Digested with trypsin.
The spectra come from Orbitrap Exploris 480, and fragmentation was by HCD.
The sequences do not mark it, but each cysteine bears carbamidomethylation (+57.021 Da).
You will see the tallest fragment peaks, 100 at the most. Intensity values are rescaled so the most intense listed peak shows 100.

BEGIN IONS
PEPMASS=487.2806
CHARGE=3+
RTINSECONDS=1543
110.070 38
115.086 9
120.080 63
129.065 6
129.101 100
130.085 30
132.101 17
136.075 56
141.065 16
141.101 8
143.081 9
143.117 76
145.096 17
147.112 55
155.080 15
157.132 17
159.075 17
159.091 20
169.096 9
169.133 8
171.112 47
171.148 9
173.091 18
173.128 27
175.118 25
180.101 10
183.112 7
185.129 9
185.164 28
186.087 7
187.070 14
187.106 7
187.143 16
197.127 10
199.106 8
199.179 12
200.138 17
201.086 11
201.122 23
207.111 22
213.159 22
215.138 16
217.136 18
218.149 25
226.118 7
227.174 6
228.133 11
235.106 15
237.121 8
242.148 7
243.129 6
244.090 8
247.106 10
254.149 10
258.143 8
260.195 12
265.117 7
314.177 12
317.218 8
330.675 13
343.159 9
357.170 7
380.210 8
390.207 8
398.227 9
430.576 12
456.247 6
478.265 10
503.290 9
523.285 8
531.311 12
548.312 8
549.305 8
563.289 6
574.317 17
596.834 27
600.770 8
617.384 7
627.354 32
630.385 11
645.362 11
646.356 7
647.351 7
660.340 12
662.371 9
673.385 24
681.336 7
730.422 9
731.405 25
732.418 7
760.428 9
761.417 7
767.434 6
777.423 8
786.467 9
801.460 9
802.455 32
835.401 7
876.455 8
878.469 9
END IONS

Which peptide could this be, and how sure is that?
VAPPGVTAHVVDVAK
Estimated probability: 0.99
Competing matches: none

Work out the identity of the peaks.
110.070 imm(H), 129.101 y1-H2O, 130.085 y1-NH3, 143.117 a2, 147.112 y1, 171.112 b2, 200.138 y2-H2O, 201.122 y2-NH3, 218.149 y2, 254.149 internal-PGV, 258.143 internal-GVT, 317.218 y3, 398.227 y12 3+, 430.576 y13 3+, 503.290 b6-H2O, 523.285 internal-PPGVTA, 531.311 y5, 548.312 y11 2+, 563.289 internal-PGVTAH, 596.834 y12 2+, 630.385 y6, 645.362 y13 2+, 767.434 y7